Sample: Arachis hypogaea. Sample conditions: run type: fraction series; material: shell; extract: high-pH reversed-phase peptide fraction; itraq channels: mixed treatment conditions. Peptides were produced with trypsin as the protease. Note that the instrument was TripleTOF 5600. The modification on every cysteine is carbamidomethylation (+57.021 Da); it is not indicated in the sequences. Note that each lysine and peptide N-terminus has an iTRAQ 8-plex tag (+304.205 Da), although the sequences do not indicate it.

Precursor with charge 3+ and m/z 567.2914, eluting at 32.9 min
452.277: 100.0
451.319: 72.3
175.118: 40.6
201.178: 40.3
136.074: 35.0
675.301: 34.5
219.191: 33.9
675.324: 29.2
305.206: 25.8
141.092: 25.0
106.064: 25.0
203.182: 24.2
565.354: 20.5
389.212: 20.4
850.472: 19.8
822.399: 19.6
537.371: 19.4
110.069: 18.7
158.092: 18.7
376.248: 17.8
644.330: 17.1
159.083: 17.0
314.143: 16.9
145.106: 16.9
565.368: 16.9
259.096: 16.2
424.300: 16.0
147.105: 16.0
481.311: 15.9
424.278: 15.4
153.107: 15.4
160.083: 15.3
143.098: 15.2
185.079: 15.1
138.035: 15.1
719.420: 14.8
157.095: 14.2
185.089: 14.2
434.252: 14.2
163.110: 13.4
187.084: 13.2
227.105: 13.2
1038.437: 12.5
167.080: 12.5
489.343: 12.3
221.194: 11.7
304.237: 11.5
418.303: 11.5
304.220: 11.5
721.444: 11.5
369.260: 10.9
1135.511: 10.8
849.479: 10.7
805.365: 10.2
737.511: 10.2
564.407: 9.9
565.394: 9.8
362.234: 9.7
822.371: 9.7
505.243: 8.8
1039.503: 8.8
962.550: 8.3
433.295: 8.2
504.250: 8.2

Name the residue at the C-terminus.
Arginine, R.

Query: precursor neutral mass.
M = (m/z − 1.00728) × 3 = 1698.852 Da.

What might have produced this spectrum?
FLPSEFGNDVDR
Reliability: 99%

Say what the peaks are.
b1+ = 452.277, y1+ = 175.118, y6+ = 675.301, y3+ = 389.212, a2+ = 537.371, y1-NH3+ = 158.092, b2+ = 565.368, a1+ = 424.278, y9+ = 1038.437, y10+ = 1135.511, y7+ = 822.371, y4+ = 504.250

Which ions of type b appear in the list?
b1 and b2.

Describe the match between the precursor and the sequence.
With a calculated m/z of 567.2913, the error comes to +0.2 ppm.

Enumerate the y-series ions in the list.
y1, y3, y4, y6, y7, y9 and y10.

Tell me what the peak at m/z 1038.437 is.
m/z 1038.437, ion y9+, the last 9 residues (SEFGNDVDR), charge 1+.